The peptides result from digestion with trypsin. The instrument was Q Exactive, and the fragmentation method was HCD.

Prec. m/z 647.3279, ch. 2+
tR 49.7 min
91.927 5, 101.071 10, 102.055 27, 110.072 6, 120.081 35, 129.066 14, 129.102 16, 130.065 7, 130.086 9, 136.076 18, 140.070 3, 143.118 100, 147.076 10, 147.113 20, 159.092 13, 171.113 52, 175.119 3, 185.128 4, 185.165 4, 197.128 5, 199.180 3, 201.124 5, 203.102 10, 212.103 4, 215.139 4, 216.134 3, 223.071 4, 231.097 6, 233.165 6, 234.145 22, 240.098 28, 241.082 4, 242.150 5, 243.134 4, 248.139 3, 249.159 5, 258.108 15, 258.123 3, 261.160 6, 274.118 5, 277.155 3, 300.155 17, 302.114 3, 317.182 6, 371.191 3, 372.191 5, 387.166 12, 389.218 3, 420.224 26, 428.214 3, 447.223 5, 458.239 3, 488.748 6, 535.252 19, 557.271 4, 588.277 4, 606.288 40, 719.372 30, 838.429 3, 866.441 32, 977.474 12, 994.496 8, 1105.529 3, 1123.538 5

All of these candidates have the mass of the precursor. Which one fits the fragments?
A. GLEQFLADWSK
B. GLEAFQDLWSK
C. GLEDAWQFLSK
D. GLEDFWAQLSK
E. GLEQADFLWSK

Selected: A, GLEQFLADWSK.

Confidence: 99%
Peak labels:
101.07 → Q immonium
102.06 → E immonium
120.08 → F immonium
129.10 → y1-H2O
130.09 → y1-NH3
143.12 → a2
147.11 → y1
159.09 → W immonium
171.11 → b2
185.13 → int(LA)
215.14 → int(LE-CO)
216.13 → y2-H2O
233.17 → int(FL-CO)
234.15 → y2
240.10 → int(EQ-H2O)
243.13 → int(LE)
258.11 → int(EQ)
261.16 → int(FL)
274.12 → int(WS)
300.16 → b3
302.11 → int(DW)
371.19 → int(LEQ)
389.22 → int(QFL)
420.22 → y3
428.21 → b4
447.22 → int(FLAD)
488.75 → y8-H2O++
535.25 → y4
557.27 → b5-H2O
588.28 → y5-H2O
606.29 → y5
719.37 → y6
866.44 → y7
977.47 → y8-NH3
994.50 → y8
1105.53 → y9-H2O
1123.54 → y9